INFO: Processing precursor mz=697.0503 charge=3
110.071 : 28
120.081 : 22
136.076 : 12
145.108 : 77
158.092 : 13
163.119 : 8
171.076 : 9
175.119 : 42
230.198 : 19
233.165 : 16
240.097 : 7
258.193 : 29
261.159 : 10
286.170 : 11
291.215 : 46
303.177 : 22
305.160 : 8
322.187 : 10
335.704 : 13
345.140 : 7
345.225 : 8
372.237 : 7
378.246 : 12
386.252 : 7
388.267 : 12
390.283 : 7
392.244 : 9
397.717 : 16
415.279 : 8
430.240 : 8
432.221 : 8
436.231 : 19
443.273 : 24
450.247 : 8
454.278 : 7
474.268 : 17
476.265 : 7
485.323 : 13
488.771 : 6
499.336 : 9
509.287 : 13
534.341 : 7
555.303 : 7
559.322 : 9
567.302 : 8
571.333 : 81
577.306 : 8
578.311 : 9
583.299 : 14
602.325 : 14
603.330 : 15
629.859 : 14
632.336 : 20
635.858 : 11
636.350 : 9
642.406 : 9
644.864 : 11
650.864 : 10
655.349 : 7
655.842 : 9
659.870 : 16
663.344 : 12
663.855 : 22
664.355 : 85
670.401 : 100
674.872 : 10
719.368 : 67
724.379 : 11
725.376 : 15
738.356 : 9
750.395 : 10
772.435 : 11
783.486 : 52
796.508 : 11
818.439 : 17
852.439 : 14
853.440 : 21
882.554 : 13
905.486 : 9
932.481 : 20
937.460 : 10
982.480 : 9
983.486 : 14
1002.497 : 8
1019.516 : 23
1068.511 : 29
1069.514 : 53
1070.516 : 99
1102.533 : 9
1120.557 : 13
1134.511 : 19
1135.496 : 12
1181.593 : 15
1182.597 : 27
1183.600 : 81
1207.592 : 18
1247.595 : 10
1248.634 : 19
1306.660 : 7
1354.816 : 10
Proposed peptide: [iTRAQ4plex]-QGIQVLVSTSNVSSLEGAR
Posterior probability: 98%
Intensity explained: 33% | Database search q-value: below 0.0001 | Source protein: Fatty acid synthase (Fasn, P19096) | Position in protein: 1928-1946 | Organism: Mus musculus | Neutral mass: 2088.129 Da | Order taken from the database: Q1-I3, S14-L15, G17-A18
Peak identities: y1 = 175.119, y3 = 303.177, y4 = 432.221, y6 = 632.336, y7 = 719.368, y8 = 818.439, y9 = 932.481, y10 = 1019.516, y11 = 1120.557, y12 = 1207.592, y13 = 1306.660, b3 = 443.273, b4 = 571.333, b5 = 670.401, b6 = 783.486, b7 = 882.554, y1-NH3 = 158.092, a3 = 415.279, a5 = 642.406, intact tag = 145.108

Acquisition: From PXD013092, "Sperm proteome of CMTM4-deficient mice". Species sampled: Mus musculus. Conditions of this sample: material: sperm; itraq mix: Cmtm4 knockout and wild type. The proteins underwent trypsin digestion. MS instrument: Q Exactive.